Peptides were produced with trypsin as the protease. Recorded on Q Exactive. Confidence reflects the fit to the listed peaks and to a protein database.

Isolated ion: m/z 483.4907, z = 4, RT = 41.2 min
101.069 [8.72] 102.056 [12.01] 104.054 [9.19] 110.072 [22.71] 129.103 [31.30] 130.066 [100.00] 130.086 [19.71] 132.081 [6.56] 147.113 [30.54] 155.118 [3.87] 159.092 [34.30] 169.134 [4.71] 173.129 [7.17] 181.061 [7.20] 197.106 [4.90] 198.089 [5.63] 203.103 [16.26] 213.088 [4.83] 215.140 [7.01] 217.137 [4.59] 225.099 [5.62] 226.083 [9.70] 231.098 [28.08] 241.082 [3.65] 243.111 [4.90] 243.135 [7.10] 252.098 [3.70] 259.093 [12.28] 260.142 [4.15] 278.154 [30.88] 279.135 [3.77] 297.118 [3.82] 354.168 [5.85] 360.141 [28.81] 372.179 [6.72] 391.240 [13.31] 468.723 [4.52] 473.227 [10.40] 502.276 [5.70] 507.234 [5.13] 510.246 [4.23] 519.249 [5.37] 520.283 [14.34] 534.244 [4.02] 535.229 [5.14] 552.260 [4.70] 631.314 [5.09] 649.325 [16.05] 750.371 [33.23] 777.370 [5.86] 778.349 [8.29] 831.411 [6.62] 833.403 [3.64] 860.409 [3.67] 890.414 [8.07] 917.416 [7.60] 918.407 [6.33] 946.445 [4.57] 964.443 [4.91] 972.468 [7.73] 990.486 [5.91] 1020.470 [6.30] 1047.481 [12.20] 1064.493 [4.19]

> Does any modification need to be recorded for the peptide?
No reportable modification.

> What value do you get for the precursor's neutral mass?
1929.934 Da, from (m/z − 1.00728) × 4.

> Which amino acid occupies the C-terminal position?
Lysine (K)

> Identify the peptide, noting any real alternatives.
QNATHKDWTVTEELMK, secure

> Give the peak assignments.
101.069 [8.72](a1) 102.056 [12.01](E immonium) 104.054 [9.19](M immonium) 110.072 [22.71](H immonium) 129.103 [31.30](y1-H2O) 130.066 [100.00](unassigned) 130.086 [19.71](y1-NH3) 132.081 [6.56](unassigned) 147.113 [30.54](y1) 155.118 [3.87](unassigned) 159.092 [34.30](W immonium) 169.134 [4.71](unassigned) 173.129 [7.17](unassigned) 181.061 [7.20](unassigned) 197.106 [4.90](unassigned) 198.089 [5.63](unassigned) 203.103 [16.26](TE-CO internal) 213.088 [4.83](TE-H2O internal) 215.140 [7.01](EL-CO internal) 217.137 [4.59](unassigned) 225.099 [5.62](b2-H2O) 226.083 [9.70](b2-NH3) 231.098 [28.08](TE internal) 241.082 [3.65](EE-H2O internal) 243.111 [4.90](b2) 243.135 [7.10](EL internal) 252.098 [3.70](unassigned) 259.093 [12.28](EE internal) 260.142 [4.15](y2-H2O) 278.154 [30.88](y2) 279.135 [3.77](unassigned) 297.118 [3.82](b3-NH3) 354.168 [5.85](EEL-H2O internal) 360.141 [28.81](TEE internal) 372.179 [6.72](EEL internal) 391.240 [13.31](y3) 468.723 [4.52](unassigned) 473.227 [10.40](TEEL internal) 502.276 [5.70](y4-H2O) 507.234 [5.13](unassigned) 510.246 [4.23](unassigned) 519.249 [5.37](unassigned) 520.283 [14.34](y4) 534.244 [4.02](b5-H2O) 535.229 [5.14](b5-NH3) 552.260 [4.70](b5) 631.314 [5.09](y5-H2O) 649.325 [16.05](y5) 750.371 [33.23](y6) 777.370 [5.86](b7-H2O) 778.349 [8.29](b7-NH3) 831.411 [6.62](unassigned) 833.403 [3.64](unassigned) 860.409 [3.67](unassigned) 890.414 [8.07](unassigned) 917.416 [7.60](unassigned) 918.407 [6.33](unassigned) 946.445 [4.57](unassigned) 964.443 [4.91](b8-NH3) 972.468 [7.73](unassigned) 990.486 [5.91](unassigned) 1020.470 [6.30](unassigned) 1047.481 [12.20](unassigned) 1064.493 [4.19](b9-H2O)